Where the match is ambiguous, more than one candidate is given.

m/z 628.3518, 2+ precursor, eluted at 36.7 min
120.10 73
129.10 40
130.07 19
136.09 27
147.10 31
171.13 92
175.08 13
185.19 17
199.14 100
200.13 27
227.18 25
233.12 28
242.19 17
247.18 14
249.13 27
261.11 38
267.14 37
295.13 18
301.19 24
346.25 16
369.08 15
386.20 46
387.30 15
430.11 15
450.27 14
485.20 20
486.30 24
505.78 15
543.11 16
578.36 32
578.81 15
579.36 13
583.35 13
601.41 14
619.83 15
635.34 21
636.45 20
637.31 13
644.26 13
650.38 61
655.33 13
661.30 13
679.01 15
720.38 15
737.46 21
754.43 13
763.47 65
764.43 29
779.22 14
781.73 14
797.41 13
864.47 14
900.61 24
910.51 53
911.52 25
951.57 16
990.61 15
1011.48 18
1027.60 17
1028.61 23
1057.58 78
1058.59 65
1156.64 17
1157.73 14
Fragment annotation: 147.10 -> y1 +K | 450.27 -> y4 +TTT | 579.36 -> y5 +E | 650.38 -> y6 +A | 763.47 -> y7 +L | 910.51 -> y8 +F | 1057.58 -> y9 +F | 1156.64 -> y10 +V | 578.81 -> y10(2+) | 199.14 -> b2 +VV | 346.25 -> b3 +F | 129.10 -> y1-H2O | 990.61 -> b9-H2O | 171.13 -> a2 | 120.10 -> imm F | 764.43 -> y7 M+1 | 911.52 -> y8 M+1 | 1058.59 -> y9 M+1 | 1157.73 -> y10 M+1
Best candidate: VVFFLAETTTK
Confidence: 0.99
Mods: none
Monoisotopic mass: 1254.6860 Da
Intensity explained: 48%
Protein: Bis(5'-nucleosyl)-tetraphosphatase [asymmetrical] (Nmar_1417, A9A3Q1)
Organism: Nitrosopumilus maritimus
Neutral mass: 1254.689 Da

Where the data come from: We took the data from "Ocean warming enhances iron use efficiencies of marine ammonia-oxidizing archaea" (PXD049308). Origin (species): Nitrosopumilus maritimus SCM1. Conditions of this sample: strain: SCM1; material: whole cells; medium: trace metal clean medium with 1 mM ammonia. The sample was digested using trypsin. Mass spectrometer: Orbitrap Fusion. Fragment masses are of low resolution, good to about 0.5 m/z.